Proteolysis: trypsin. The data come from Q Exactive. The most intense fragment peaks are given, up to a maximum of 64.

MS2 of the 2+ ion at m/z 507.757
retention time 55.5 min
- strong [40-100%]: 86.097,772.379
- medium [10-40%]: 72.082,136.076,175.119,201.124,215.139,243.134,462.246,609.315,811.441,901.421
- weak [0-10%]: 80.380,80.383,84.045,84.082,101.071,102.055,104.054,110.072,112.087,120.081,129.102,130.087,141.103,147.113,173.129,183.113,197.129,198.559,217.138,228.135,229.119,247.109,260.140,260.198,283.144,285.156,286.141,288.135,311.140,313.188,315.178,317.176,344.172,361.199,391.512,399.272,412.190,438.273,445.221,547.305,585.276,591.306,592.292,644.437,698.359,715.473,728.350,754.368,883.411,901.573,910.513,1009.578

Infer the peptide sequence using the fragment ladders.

The 2+ precursor at m/z 507.757 corresponds to a neutral mass of 1013.499 Da.

y ladder as read from the C-terminus, with water plus a proton (19.018) as the base:
y1 175.119: +156.101 = R
y2 361.199: +186.080 = W
y3 462.246: +101.047 = T
y4 609.315: +147.069 = F
y5 772.379: +163.064 = Y
y6 901.421: +129.042 = E
From the final y ion to the full peptide (MH+): 113.09 = L/I

Matched to IEYFTWR, 1013.497 Da calc. Caveat: nothing in these steps tells L from I.

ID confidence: 99%
Peak labels: 84.045: Imm-E-H2O, 86.097: Imm-L/I, 102.055: Imm-E, 112.087: Imm-R-NH3, 120.081: Imm-F, 136.076: Imm-Y, 175.119: y1, 215.139: a2, 243.134: b2, 260.140: int. TW-CO, 283.144: int. YF-CO, 288.135: int. TW, 311.140: int. YF, 344.172: y2-NH3, 361.199: y2, 412.190: int. YFT, 445.221: y3-NH3, 462.246: y3, 591.306: y4-H2O, 592.292: y4-NH3, 609.315: y4, 754.368: y5-H2O, 772.379: y5, 883.411: y6-H2O, 901.421: y6
Looks chimeric with: DLGVQVVILGHSER/3 at m/z 507.95, with 229.119: b2, 286.141: b3, 585.276: y5, 698.359: y6, 811.441: y7, 910.513: y8, 1009.578: y9